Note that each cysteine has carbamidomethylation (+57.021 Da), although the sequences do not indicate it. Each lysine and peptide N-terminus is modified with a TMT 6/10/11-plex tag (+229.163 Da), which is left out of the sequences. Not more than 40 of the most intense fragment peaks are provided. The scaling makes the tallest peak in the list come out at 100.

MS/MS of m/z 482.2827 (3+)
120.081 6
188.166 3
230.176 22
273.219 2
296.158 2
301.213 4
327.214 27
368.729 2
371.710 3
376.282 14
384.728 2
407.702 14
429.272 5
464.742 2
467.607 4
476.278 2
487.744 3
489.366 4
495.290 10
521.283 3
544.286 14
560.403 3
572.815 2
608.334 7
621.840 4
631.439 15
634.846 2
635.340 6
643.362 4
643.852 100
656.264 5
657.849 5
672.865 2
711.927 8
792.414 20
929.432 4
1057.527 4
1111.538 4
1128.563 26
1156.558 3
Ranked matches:
#1 AQFTDAAIK + a sodium ion in place of a proton (+21.982 Da) (site open) [probable]
Observed mass: 1443.826 Da
Peak identities: {"120.081": "immonium F", "273.219": "a1", "301.213": "b1", "376.282": "y1", "384.728": "y5^2", "429.272": "b2", "476.278": "p-H2O^3", "489.366": "y2", "560.403": "y3", "572.815": "y8^2", "631.439": "y4"}

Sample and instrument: Sample: Escherichia coli. Recorded for this sample: strain: DH5-alpha; material: cell lysate digest; medium: LB broth. Proteins were proteolysed with trypsin. The peptide ions were fragmented by HCD; the mass spectrometer was Orbitrap Fusion.